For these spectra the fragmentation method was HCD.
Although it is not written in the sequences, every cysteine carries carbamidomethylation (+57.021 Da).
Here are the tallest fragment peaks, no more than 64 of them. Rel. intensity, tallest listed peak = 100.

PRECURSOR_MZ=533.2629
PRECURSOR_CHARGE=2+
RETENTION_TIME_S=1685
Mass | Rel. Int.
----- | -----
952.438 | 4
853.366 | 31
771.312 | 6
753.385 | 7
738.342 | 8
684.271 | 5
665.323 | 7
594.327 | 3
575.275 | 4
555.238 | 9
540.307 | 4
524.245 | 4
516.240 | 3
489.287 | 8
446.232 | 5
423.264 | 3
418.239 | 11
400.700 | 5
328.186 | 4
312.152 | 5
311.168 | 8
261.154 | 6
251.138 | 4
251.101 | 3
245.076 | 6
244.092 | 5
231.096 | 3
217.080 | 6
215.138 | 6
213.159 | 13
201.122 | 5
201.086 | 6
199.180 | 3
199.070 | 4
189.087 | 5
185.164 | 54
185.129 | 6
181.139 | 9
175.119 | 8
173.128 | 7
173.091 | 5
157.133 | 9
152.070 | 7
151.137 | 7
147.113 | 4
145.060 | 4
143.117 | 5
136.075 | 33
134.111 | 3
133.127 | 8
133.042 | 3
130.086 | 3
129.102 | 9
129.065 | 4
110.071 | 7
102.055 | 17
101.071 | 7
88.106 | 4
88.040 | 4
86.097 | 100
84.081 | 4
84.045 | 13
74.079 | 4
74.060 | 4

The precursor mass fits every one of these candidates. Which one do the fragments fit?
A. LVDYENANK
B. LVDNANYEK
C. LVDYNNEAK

A - LVDYENANK.

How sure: 99%
Peak annotations: 147.113: y1, 261.154: y2, 446.232: y4, 575.275: y5, 738.342: y6, 853.366: y7, 952.438: y8, 213.159: b2, 328.186: b3, 129.102: y1-H2O, 130.086: y1-NH3, 185.164: a2, 244.092: int. EN, 84.045: immonium E-H2O, 84.081: immonium K-NH3, 86.097: immonium L/I, 88.040: immonium D, 102.055: immonium E, 136.075: immonium Y